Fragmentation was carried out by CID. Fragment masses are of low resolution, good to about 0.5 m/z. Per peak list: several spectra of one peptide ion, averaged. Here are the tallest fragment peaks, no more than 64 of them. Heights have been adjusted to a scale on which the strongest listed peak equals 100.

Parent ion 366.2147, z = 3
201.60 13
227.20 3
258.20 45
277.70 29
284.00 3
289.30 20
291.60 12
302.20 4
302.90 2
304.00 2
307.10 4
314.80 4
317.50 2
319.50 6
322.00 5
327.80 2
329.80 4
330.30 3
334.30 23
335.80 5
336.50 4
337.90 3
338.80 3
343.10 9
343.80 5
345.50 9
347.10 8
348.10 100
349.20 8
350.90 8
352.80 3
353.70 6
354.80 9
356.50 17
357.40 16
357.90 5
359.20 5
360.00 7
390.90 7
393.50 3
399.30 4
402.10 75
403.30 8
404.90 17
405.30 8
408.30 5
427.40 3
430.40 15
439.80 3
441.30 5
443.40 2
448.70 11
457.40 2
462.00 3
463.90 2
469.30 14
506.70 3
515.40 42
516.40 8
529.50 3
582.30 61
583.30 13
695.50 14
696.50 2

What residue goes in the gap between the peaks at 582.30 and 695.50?
Gap of 113.20 observed, consistent with residue mass 113.08 for leucine or isoleucine (L/I).

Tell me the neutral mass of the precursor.
Multiplying (m/z − 1.00728) by 3 gives a neutral mass of 1095.622 Da.

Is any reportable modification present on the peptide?
Yes. Reportable: oxidation on M1.

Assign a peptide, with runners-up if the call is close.
M[Oxidation]HALIIINR
Confidence: secure, 99%

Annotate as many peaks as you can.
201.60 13 y3^2
227.20 3 unknown
258.20 45 y4^2
277.70 29 unknown
284.00 3 unknown
289.30 20 y2
291.60 12 b5^2
302.20 4 unknown
302.90 2 unknown
304.00 2 unknown
307.10 4 unknown
314.80 4 unknown
317.50 2 unknown
319.50 6 unknown
322.00 5 unknown
327.80 2 unknown
329.80 4 unknown
330.30 3 unknown
334.30 23 unknown
335.80 5 unknown
336.50 4 unknown
337.90 3 unknown
338.80 3 unknown
343.10 9 unknown
343.80 5 unknown
345.50 9 unknown
347.10 8 unknown
348.10 100 b6^2
349.20 8 unknown
350.90 8 unknown
352.80 3 unknown
353.70 6 unknown
354.80 9 unknown
356.50 17 unknown
357.40 16 unknown
357.90 5 unknown
359.20 5 unknown
360.00 7 unknown
390.90 7 unknown
393.50 3 unknown
399.30 4 unknown
402.10 75 y3
403.30 8 y3 13C
404.90 17 b7^2
405.30 8 unknown
408.30 5 unknown
427.40 3 unknown
430.40 15 unknown
439.80 3 unknown
441.30 5 unknown
443.40 2 unknown
448.70 11 unknown
457.40 2 unknown
462.00 3 unknown
463.90 2 unknown
469.30 14 b4
506.70 3 unknown
515.40 42 y4
516.40 8 y4 13C
529.50 3 unknown
582.30 61 b5
583.30 13 b5 13C
695.50 14 b6
696.50 2 b6 13C